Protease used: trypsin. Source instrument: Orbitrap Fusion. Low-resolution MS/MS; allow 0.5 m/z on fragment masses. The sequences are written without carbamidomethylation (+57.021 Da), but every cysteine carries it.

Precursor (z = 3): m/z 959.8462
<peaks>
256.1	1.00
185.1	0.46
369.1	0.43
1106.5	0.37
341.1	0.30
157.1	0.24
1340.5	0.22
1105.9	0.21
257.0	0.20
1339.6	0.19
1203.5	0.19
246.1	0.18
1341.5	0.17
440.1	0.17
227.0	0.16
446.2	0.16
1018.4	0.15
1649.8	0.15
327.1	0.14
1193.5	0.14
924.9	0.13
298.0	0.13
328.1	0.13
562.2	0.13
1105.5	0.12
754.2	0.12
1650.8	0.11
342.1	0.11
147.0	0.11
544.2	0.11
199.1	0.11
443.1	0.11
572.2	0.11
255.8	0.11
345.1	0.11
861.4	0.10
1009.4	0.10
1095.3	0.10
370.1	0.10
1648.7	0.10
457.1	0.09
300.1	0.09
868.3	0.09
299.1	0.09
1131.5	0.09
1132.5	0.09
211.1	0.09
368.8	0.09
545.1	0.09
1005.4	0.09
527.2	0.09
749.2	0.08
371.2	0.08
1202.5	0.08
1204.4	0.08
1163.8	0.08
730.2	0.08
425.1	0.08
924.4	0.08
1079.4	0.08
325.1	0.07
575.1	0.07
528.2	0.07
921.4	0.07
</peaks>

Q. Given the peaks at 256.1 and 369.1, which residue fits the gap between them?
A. The spacing of 113.0 matches leucine or isoleucine (L/I), whose residue mass is 113.1.

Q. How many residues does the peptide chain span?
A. Number of residues: 27.

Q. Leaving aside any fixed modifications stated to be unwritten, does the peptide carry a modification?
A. No modifications to list.

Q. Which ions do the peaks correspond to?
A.
* 147.0 = y1 +K
* 246.1 = y2 +V
* 345.1 = y3 +V
* 446.2 = y4 +T
* 1018.4 = y9
* 1131.5 = y10 +L
* 1202.5 = y11 +A
* 1339.6 = y12 +H
* 1648.7 = y15 +PLV
* 868.3 = y16++ +S
* 1105.9 = y20++
* 185.1 = b2 +AL
* 256.1 = b3 +A
* 369.1 = b4 +I
* 327.1 = y3-H2O
* 544.2 = y5-NH3
* 921.4 = b18-H2O++
* 157.1 = a2
* 341.1 = a4
* 370.1 = b4 isotope

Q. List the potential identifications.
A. ALAIIADPETFSPLVHALVNDEDTVVK
Confidence: 0.99

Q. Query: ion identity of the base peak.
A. m/z 256.1, ion b3, the first 3 residues (ALA), charge 1+.

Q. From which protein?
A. PBS lyase HEAT-like repeat (Tery_0978, Q117G5), residues 127 to 153.